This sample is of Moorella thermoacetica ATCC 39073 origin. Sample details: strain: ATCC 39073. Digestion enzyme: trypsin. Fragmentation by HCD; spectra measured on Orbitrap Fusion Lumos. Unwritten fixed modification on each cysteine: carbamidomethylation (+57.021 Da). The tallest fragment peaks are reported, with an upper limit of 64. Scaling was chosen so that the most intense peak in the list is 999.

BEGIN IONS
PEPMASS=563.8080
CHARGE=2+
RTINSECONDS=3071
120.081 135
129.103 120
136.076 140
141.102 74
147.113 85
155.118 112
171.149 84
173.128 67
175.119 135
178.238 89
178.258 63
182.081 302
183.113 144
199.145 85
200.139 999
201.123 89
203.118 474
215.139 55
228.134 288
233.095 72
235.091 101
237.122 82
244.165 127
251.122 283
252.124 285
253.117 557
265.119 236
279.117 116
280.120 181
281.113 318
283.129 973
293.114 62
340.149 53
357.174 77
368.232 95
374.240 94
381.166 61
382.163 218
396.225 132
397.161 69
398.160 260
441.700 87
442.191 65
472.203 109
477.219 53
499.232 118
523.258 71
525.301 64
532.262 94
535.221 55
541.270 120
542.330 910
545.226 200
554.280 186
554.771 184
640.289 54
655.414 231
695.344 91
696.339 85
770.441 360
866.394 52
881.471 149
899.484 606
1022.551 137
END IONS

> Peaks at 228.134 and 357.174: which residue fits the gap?
A gap of 129.040 fits glutamate (E), residue mass 129.043.

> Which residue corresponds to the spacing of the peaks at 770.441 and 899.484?
The residue mass of glutamate (E) is 129.043, which matches the gap of 129.043.

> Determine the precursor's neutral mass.
(m/z − 1.00728) × 2 = 1125.601 Da.

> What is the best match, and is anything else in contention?
NLEDIPANIK
Est. probability: 99%

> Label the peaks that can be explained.
200.139 is a2, 542.330 is y5, 899.484 is y8, 770.441 is y7, 228.134 is b2, 655.414 is y6, 881.471 is y8-H2O, 396.225 is IPAN internal, 129.103 is y1-H2O, 472.203 is b4, 374.240 is y3, 147.113 is y1, 357.174 is b3, 525.301 is y5-NH3, 340.149 is b3-NH3

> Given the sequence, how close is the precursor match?
Calculated m/z 563.8088 implies an error of -1.4 ppm.

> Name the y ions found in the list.
y1, y3, y5, y6, y7 and y8.

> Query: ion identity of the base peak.
The signal at m/z 200.139 is annotated a2: the first 2 residues (NL), charge 1+, minus CO.

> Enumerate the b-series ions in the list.
b2, b3 and b4.